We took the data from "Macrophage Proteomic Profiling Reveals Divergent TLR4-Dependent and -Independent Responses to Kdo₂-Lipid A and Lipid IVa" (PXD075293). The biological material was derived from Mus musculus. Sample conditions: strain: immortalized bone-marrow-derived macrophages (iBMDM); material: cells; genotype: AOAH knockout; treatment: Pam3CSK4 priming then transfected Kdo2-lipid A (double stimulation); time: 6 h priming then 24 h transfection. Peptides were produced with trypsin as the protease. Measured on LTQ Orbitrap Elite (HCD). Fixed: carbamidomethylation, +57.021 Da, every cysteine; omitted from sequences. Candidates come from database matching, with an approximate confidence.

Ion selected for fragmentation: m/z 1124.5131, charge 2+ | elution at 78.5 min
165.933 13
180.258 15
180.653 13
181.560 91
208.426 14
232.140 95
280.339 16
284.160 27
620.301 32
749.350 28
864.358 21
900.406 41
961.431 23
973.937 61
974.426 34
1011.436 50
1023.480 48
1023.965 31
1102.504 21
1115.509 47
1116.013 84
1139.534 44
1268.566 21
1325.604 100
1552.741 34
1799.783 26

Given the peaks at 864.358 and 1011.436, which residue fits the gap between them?
Peak-to-peak difference 147.078; matches phenylalanine (F), residue mass 147.068.

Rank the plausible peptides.
TTVFSCNLGEKFDETTADGR
Conf.: 99%

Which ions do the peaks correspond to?
232.140 y2 | 620.301 y6 | 749.350 y7 | 864.358 y8 | 1011.436 y9 | 1139.534 y10 | 1268.566 y11 | 1325.604 y12 | 1552.741 y14 | 1799.783 y16 | 900.406 y16^2 | 973.937 y17^2 | 1023.480 y18^2 | 284.160 b3-18 | 1115.509 parent-18^2 | 1116.013 parent-17^2

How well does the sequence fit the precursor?
The calculated m/z comes out at 1124.5130, for an error of +0.1 ppm.